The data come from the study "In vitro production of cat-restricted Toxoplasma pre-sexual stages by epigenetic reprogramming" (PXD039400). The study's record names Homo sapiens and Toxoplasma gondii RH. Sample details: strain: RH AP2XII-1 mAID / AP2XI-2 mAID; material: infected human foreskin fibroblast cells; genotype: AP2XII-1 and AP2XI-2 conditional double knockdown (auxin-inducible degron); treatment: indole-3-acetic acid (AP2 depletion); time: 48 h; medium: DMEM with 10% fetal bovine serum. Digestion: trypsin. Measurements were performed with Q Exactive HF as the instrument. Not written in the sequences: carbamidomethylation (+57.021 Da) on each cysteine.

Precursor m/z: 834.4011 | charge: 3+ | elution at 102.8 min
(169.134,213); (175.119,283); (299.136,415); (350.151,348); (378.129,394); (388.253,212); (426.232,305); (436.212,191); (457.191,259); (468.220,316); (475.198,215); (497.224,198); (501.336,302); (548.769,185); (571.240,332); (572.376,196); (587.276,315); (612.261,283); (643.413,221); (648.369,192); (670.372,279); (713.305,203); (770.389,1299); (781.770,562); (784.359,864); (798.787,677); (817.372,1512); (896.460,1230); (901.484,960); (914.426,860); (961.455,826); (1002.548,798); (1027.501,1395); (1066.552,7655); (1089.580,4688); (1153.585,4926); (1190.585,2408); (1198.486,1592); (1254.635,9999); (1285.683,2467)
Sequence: GPSPASDTASESEPVSTEEAALLQK
Reliability: 90%
PTMs: none
Theoretical neutral mass: 2500.1817 Da
Error: -0.1 ppm
Bonds covered: 11 of 24
Order not shown by the fragments: G1-D7, S10-E13, P14-V15, L23-K25
What each peak is:
(169.134,213) = unassigned; (175.119,283) = unassigned; (299.136,415) = unassigned; (350.151,348) = unassigned; (378.129,394) = unassigned; (388.253,212) = y3; (426.232,305) = unassigned; (436.212,191) = unassigned; (457.191,259) = unassigned; (468.220,316) = unassigned; (475.198,215) = unassigned; (497.224,198) = unassigned; (501.336,302) = y4; (548.769,185) = unassigned; (571.240,332) = unassigned; (572.376,196) = y5; (587.276,315) = unassigned; (612.261,283) = b7; (643.413,221) = y6; (648.369,192) = unassigned; (670.372,279) = unassigned; (713.305,203) = b8; (770.389,1299) = unassigned; (781.770,562) = unassigned; (784.359,864) = b9; (798.787,677) = unassigned; (817.372,1512) = unassigned; (896.460,1230) = unassigned; (901.484,960) = y8; (914.426,860) = unassigned; (961.455,826) = unassigned; (1002.548,798) = y9; (1027.501,1395) = unassigned; (1066.552,7655) = unassigned; (1089.580,4688) = y10; (1153.585,4926) = unassigned; (1190.585,2408) = unassigned; (1198.486,1592) = b13-H2O; (1254.635,9999) = unassigned; (1285.683,2467) = y12